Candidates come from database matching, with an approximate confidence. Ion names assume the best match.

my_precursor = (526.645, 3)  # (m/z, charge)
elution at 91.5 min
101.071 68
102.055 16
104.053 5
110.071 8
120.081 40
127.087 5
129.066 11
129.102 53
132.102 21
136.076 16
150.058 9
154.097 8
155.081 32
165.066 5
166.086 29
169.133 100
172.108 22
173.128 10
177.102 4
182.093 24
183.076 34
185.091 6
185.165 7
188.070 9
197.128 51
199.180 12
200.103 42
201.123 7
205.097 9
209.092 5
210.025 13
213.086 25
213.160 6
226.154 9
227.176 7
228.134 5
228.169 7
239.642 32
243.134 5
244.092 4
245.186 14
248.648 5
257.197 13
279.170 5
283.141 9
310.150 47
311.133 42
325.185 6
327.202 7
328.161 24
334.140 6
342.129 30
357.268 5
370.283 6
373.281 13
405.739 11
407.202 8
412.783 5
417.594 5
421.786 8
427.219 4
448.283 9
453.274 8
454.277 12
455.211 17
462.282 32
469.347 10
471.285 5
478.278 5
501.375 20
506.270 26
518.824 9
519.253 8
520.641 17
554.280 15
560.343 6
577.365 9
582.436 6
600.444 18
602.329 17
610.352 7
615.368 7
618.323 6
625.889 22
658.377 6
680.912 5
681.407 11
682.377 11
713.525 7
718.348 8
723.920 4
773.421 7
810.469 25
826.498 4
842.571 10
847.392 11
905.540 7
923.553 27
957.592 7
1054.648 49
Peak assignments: {"y1": 132.10, "y2": 245.19, "y3": 373.28, "y4": 501.38, "y5": 600.44, "y6": 713.53, "y6++": 357.27, "y7": 842.57, "y7++": 421.79, "y8": 957.59, "y9": 1054.65, "y10++": 577.37, "y11++": 625.89, "y11+++": 417.59, "b2": 200.10, "b3": 328.16, "b13++": 723.92, "y2-H2O": 227.18, "y7-H2O++": 412.78, "y9-H2O++": 518.82, "y12-H2O++": 680.91, "y12-NH3++": 681.41, "b2-H2O": 182.09, "b2-NH3": 183.08, "b3-H2O": 310.15, "b3-NH3": 311.13, "b4-H2O": 407.20, "b5-H2O": 506.27, "b7-H2O": 718.35, "b8-H2O": 847.39, "b12-H2O++": 658.38, "a1": 101.07, "a2": 172.11, "p-H2O+++": 520.64, "int. QPV": 325.19, "int. PDE": 342.13, "int. KKI": 370.28, "int. PDEI": 455.21, "int. IVKK": 469.35, "int. PDEIV": 554.28, "int. PDEIVK": 682.38, "immonium E": 102.06}
Matches:
  QAQPVPDEIVKKIL: firm, 99%
Theoretical neutral mass: 1576.9188 Da | Intensity explained: 48% | Cleavages seen: 12 of 13 | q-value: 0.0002 | Protein match: Ankyrin-3 (ANK3, Q12955) | Residues: 1180-1193 | Taxon: Homo sapiens | Order not fixed by the main ion series: Q1-A2

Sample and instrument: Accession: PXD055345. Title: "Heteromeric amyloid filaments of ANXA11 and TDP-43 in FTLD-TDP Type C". The sample was obtained from Homo sapiens. Conditions of this sample: material: prefrontal cortex, sarkosyl-insoluble filament extract; clinical group: FTLD-TDP type C; extract: sarkosyl-insoluble, chymotrypsin digest; fraction: 4. The proteins underwent chymotrypsin digestion. Fragmentation by HCD; spectra measured on Q Exactive Plus.